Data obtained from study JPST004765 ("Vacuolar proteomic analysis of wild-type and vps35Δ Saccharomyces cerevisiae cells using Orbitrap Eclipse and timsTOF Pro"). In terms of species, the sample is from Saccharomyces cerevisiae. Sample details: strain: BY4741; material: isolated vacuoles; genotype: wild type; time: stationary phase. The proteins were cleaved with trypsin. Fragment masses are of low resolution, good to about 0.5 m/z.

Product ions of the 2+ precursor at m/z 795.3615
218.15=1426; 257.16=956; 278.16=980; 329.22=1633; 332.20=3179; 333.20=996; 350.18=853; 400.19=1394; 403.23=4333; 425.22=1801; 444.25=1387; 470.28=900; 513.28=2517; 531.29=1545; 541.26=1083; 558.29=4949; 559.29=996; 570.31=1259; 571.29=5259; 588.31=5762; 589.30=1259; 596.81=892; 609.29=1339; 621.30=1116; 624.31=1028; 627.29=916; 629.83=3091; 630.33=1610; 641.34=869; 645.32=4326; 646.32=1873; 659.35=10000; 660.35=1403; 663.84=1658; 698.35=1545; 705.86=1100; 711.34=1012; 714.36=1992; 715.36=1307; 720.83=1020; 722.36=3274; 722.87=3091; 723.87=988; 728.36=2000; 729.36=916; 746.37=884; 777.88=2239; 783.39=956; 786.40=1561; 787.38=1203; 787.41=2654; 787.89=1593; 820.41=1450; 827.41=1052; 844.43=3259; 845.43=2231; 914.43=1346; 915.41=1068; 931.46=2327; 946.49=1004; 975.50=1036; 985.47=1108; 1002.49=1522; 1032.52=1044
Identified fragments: {"218.15": "y2 +AQ", "332.20": "y3 +N", "403.23": "y4 +A", "531.29": "y5 +Q", "588.31": "y6 +G", "659.35": "y7 +A", "787.41": "y8 +Q", "844.43": "y9 +G", "1032.52": "y11 +ST", "329.22": "b3 +TNI", "444.25": "b4 +D", "558.29": "b5 +N", "645.32": "b6 +S", "746.37": "b7 +T", "931.46": "b9 +GQ", "1002.49": "b10 +A", "513.28": "y5-H2O", "570.31": "y6-H2O", "571.29": "y6-NH3", "641.34": "y7-H2O", "827.41": "y9-NH3", "541.26": "b5-NH3", "627.29": "b6-H2O", "728.36": "b7-H2O", "914.43": "b9-NH3", "985.47": "b10-NH3", "559.29": "b5 isotope", "589.30": "y6 isotope", "646.32": "b6 isotope", "660.35": "y7 isotope", "845.43": "y9 isotope"}
Interpretation: TNIDNSTGQAGQANAQ
Assignment confidence: 0.99
Alternatives: -
Intensity explained: 62%
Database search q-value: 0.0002
Termini: one end was not made by the enzyme